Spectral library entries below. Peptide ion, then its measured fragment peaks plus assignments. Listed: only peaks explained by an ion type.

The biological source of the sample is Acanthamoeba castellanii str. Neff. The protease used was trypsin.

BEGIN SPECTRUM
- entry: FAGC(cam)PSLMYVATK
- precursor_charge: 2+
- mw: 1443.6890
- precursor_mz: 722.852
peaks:
129.103 (16) y_1-H2O+
133.043 (69) imm C(cam)
190.064 (12) internal-GC(cam)-CO
191.118 (75) a_2+
218.059 (12) internal-GC(cam)
219.113 (100) b_2+
248.160 (18) y_2+
276.134 (29) b_3+
298.177 (25) internal-PSL
319.198 (45) y_3+
495.228 (16) internal-SLMY
581.324 (18) y_5+
592.284 (29) internal-PSLMY
1009.535 (59) y_9+
END SPECTRUM
Probability correct: 99%

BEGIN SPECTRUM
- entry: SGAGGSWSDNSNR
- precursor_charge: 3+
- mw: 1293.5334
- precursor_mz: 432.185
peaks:
117.065 (22) a_2+
129.066 (8) internal-GA
145.061 (62) b_2+
159.092 (100) imm W
174.089 (7) internal-NS-CO
175.119 (20) y_1+
184.071 (8) internal-NS-H2O
202.082 (13) internal-NS
216.101 (6) b_3+
255.109 (9) b_4-H2O+
272.136 (11) y_2-NH3+
289.163 (9) y_2+
312.132 (7) b_5-H2O+
376.195 (28) y_3+
473.212 (32) y_4-NH3+
490.236 (97) y_4+
588.236 (21) y_5-NH3+
605.264 (55) y_5+
675.268 (26) y_6-NH3+
692.296 (81) y_6+
END SPECTRUM
Probability correct: 99%